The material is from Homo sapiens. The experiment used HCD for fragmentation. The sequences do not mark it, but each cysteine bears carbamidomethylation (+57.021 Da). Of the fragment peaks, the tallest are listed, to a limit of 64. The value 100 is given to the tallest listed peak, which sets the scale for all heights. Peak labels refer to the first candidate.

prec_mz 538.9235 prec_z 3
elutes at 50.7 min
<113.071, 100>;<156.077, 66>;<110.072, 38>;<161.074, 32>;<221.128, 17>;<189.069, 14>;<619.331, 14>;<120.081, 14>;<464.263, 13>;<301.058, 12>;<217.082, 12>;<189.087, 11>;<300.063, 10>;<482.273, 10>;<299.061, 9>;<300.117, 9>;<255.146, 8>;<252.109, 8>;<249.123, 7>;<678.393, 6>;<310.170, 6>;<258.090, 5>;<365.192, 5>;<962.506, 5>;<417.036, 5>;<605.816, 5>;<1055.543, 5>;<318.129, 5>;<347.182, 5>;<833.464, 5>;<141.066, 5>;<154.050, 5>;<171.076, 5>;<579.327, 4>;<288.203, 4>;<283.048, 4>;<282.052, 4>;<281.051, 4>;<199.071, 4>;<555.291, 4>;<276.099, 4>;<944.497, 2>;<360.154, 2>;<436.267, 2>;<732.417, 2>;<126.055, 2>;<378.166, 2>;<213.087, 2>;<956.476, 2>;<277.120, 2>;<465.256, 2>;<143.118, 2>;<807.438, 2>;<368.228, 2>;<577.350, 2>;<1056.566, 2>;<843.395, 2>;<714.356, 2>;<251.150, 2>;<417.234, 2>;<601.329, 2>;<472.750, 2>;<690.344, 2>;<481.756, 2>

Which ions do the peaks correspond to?
110.072 immonium H, 120.081 immonium F, 156.077 y1, 161.074 a2, 189.069 b2, 189.087 int. SE-CO, 199.071 int. SE-H2O, 217.082 int. SE, 221.128 int. TF-CO, 249.123 int. TF, 251.150 int. LH, 252.109 int. HN, 255.146 y2, 258.090 b3-H2O, 276.099 b3, 277.120 int. FE, 300.117 int. SET-H2O, 310.170 y5++, 318.129 int. SET, 360.154 int. ETF-H2O, 365.192 int. LHN, 368.228 y3, 378.166 int. ETF, 417.234 y7++, 464.263 y4-H2O, 472.750 y8-H2O++, 481.756 y8++, 482.273 y4, 555.291 y9++, 605.816 y10++, 619.331 y5, 732.417 y6, 833.464 y7, 944.497 y8-H2O, 962.506 y8

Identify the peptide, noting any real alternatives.
- GMSETFETLHNLVH | confident

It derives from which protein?
Protein canopy homolog 3 (CNPY3, Q9BT09), residues 125 to 138.

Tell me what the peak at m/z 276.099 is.
At m/z 276.099 the ion is b3, which denotes the first 3 residues (GMS), charge 1+.

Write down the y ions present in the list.
y1, y2, y3, y4, y5, y6, y7, y8, y9 and y10.